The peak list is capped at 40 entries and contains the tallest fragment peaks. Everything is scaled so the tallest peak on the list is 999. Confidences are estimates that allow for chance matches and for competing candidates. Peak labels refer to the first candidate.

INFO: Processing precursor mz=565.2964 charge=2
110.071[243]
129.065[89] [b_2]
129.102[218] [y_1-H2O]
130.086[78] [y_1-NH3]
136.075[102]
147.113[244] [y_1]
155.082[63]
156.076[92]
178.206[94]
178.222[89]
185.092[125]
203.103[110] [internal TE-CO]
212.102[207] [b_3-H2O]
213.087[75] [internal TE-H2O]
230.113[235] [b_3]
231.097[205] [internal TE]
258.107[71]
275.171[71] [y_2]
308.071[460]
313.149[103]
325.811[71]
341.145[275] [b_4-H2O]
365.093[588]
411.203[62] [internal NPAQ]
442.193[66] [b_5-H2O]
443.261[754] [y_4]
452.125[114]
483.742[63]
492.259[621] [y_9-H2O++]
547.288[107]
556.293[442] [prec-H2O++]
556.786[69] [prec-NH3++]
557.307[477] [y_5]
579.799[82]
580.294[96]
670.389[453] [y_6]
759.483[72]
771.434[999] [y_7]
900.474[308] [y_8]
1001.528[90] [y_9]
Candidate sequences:
  GATETLNPAQK	firm, 99%
Formula: C47H80N14O18
Theoretical neutral mass: 1128.5775 Da
Mass error: +0.7 ppm
Cleavages seen: 8 of 10
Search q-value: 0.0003
Observed mass: 1128.578 Da
Termini: one end was not made by the enzyme

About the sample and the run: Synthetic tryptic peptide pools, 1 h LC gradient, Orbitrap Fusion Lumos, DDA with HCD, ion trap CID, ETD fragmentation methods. Sample details: run type: standard; material: synthetic tryptic peptide pool. Fragment ions were generated by HCD. These are synthetic peptides, not a digest.